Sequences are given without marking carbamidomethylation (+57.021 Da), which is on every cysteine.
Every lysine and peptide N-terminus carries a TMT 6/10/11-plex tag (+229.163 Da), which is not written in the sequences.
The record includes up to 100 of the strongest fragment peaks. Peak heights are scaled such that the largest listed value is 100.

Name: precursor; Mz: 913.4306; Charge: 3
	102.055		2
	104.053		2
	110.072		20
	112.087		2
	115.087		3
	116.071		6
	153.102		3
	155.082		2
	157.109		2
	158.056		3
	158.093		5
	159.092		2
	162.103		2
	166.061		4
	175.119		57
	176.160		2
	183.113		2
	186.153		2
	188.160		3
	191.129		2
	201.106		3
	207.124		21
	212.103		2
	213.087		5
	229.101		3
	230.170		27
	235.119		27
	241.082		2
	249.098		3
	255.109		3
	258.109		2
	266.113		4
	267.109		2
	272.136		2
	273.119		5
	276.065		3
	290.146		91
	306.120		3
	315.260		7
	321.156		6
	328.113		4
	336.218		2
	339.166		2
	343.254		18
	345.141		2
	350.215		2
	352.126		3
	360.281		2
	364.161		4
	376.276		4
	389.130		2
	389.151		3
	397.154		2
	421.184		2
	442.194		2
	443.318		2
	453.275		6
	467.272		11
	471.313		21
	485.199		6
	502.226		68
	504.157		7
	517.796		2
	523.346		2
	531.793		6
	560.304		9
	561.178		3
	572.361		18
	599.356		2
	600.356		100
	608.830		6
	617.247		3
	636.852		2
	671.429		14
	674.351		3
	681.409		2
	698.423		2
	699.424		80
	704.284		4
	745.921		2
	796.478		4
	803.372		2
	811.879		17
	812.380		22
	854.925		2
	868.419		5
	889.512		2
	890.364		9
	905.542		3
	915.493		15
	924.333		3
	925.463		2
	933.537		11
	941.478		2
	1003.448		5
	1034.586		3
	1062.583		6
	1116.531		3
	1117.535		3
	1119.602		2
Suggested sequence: LQEVPHEGPMCDLLWSDPDDR - very high
Formula: C115[13C]4H181N30[15N]O39S2
Calculated mass: 2737.2679 Da
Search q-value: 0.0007
Observed mass: 2737.270 Da
Residues whose order the peaks leave open: C11-D12, P18-D19
Ions assigned:
- b3+, 600.36
- y2+, 290.15
- b4+, 699.42
- y4+, 502.23
- y1+, 175.12
- internal PH, 235.12
- tag ion, 230.17
- b12++ iso1, 812.38
- internal PH-CO, 207.12
- b2+, 471.31
- immonium H, 110.07
- b1+, 343.25
- a3+, 572.36
- b12++, 811.88
- a4+, 671.43
- b6+, 933.54
- b6++, 467.27
- b8++, 560.30
- y7+, 890.36
- a1+, 315.26
- internal PMCD, 504.16
- b7++, 531.79
- b9++, 608.83
- y4-NH3+, 485.20
- b7+, 1062.58
- b13++, 868.42
- y8+, 1003.45
- y1-NH3+, 158.09
- internal DP, 213.09
- y2-NH3+, 273.12
- internal DPD, 328.11
- internal PHE, 364.16
- b5+, 796.48
- y6+, 704.28
- internal CDL, 389.15
- b10++, 674.35
- y9+ iso1, 1117.54
- internal PM, 229.10
- y5+, 617.25
- y9+, 1116.53
- internal CD, 276.07
- internal PM-CO, 201.11
- a6+, 905.54
- internal HE-H2O, 249.10
- a7+, 1034.59
- immonium W, 159.09
- immonium R-NH3, 112.09
- a2+, 443.32
- internal GP, 155.08
- y1-H2O+, 157.11
- b12-NH3++, 803.37
- internal PHEG, 421.18
- b8+, 1119.60
- y2-H2O+, 272.14
- b4-H2O+, 681.41
- immonium E, 102.06
- internal PMC, 389.13
- internal QE, 258.11
- immonium M, 104.05
- internal HE, 267.11

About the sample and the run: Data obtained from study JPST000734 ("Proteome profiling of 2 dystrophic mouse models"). This sample is of Mus musculus origin. Experimental condition: strain: C57BL/6 background; material: tibialis anterior muscle; health: mixed: healthy and Duchenne muscular dystrophy models; time: 80 weeks of age; multiplexed genotypes: wild type, mdx, mdx52 (3 mice each); fraction: IEF fraction 14. Proteins were proteolysed with trypsin. The mass spectrometer used was Q Exactive, with HCD as the fragmentation method.